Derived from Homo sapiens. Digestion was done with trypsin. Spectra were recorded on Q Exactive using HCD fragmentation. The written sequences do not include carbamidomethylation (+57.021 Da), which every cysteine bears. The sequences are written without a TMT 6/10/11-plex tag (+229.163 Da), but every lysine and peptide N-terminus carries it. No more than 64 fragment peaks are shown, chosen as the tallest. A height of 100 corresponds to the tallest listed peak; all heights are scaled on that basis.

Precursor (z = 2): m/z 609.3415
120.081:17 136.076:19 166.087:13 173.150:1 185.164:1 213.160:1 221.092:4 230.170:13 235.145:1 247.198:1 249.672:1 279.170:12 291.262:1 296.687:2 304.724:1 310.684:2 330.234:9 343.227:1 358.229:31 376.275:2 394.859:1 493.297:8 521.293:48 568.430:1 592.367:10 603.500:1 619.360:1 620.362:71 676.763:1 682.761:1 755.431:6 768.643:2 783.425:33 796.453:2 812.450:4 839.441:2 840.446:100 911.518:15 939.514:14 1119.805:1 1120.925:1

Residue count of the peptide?
The peptide has 8 residues.

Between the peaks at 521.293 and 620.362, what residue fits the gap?
Delta = 99.069; match: valine (V) (residue mass 99.068).

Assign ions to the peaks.
166.087: y1
279.170: y2
358.229: b1
521.293: b2
620.362: b3
783.425: b4
840.446: b5
939.514: b6
330.234: a1
493.297: a2
592.367: a3
755.431: a4
812.450: a5
911.518: a6
185.164: internal VL-28
213.160: internal VL
221.092: internal YG
120.081: Imm-F
136.076: Imm-Y
230.170: whole tag

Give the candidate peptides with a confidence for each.
QYVYGVLF (secure, 99%)